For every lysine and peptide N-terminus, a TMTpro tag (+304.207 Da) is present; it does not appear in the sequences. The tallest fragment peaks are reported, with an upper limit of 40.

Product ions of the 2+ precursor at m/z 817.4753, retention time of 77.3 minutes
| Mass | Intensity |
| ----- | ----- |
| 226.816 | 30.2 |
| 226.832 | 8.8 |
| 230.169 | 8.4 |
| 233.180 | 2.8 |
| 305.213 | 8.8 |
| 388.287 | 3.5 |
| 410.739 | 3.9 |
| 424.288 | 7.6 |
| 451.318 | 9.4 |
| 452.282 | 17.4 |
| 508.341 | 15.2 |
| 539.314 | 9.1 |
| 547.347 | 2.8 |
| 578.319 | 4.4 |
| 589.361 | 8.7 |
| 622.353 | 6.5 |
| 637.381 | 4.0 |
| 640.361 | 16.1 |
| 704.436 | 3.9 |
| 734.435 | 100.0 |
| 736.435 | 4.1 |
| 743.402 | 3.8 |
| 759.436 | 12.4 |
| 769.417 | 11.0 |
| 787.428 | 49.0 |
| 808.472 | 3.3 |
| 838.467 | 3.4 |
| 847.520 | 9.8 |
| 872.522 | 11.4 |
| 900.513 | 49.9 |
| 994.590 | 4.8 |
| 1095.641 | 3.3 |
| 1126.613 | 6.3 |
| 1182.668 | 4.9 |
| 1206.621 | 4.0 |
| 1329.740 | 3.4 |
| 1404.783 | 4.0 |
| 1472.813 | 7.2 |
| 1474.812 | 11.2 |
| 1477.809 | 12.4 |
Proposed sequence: FSTFIPEGK
Certainty: 0.99
Other possibilities: nothing close
Modified residues: only the fixed ones; Elemental formula: C65[13C]14H122N12[15N]4O20; Bonds covered: 8 of 8; Protein match: S-formylglutathione hydrolase (esd, Q6MPF6); Protein positions: 32-40; Organism: Bdellovibrio bacteriovorus; Measured neutral mass: 1632.936 Da
Peak assignments: 734.435 y4 | 900.513 b5 | 787.428 b4 | 452.282 b1 | 640.361 b3 | 508.341 y2 | 759.436 a4 | 872.522 a5 | 769.417 b4-H2O | 847.520 y5 | 451.318 y1 | 539.314 b2 | 305.213 cleaved tag | 424.288 a1 | 622.353 b3-H2O | 1126.613 b7 | 1182.668 y8 | 994.590 y6 | 637.381 y3 | 808.472 precursor-H2O++ | 1095.641 y7

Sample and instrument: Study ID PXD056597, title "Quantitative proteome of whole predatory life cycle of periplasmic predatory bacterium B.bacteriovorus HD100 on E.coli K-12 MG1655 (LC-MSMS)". In terms of species, the sample is from Bdellovibrio bacteriovorus HD100. Cleaved with trypsin. Acquired on Orbitrap Fusion Lumos.